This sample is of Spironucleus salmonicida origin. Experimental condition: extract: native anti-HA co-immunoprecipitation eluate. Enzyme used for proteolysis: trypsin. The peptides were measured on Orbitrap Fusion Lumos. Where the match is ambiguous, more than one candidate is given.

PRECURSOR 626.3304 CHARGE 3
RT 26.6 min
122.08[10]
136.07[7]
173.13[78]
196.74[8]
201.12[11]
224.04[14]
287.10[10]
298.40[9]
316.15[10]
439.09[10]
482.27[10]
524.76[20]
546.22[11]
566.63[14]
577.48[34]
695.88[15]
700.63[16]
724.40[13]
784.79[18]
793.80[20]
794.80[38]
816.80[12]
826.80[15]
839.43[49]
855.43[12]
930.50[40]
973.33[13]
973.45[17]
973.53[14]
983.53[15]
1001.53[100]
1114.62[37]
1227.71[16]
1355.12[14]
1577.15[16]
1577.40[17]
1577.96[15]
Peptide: SIDNGYLIADDNGRLLK (confidence 99%)
Mods: none
Molecular formula: C81H133N23O28
Mass error: +0.2 ppm
Backbone bonds with an ion: 8 of 16
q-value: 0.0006
Source protein: Protein kinase domain-containing protein (SS50377_18364, V6LC62)
Organism: Spironucleus salmonicida
Annotation: 136.07 = Imm-Y | 173.13 = a2 | 201.12 = b2 | 287.10 = DNG internal | 316.15 = b3 | 695.88 = y12++ | 724.40 = y13++ | 930.50 = y8 | 983.53 = y9-H2O | 1001.53 = y9 | 1114.62 = y10 | 1227.71 = y11